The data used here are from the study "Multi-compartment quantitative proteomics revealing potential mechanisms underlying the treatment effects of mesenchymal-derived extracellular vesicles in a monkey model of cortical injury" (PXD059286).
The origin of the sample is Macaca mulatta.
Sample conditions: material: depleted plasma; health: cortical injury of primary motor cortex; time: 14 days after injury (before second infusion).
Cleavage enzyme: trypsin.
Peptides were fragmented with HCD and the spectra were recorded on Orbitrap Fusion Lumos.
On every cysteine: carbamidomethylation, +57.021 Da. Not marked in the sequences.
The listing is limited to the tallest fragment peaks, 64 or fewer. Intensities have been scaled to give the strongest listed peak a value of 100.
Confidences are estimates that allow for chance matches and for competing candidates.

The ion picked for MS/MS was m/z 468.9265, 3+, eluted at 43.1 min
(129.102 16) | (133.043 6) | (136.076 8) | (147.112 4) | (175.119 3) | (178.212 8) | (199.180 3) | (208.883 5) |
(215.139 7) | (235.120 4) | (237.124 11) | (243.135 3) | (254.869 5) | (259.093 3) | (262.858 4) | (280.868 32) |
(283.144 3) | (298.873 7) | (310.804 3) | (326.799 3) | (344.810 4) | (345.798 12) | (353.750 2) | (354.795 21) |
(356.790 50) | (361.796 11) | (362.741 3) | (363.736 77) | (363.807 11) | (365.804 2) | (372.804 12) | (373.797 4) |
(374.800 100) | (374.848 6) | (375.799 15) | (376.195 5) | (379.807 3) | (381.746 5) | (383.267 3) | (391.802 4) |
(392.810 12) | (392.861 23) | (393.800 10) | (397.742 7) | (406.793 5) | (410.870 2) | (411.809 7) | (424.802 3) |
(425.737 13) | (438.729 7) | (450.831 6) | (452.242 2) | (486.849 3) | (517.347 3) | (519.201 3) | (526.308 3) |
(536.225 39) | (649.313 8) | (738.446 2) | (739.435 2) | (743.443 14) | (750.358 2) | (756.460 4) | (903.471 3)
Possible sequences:
* VKLISNTLCNSR 90%
Modified residues: only the fixed ones | Theoretical neutral mass: 1403.7555 Da | Precursor mass error: +1.6 ppm | Share of listed intensity explained: 11% | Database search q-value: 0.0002 | Observed mass: 1403.758 Da | Residues the ladder does not order: V1-N6, N10-S11
What each peak is: y1 at 175.12, y3 at 376.20, y4 at 536.23, y5 at 649.31, y6 at 750.36, b7 at 756.46, y4-NH3 at 519.20, b7-H2O at 738.45, b7-NH3 at 739.44, immonium C(cam) at 133.04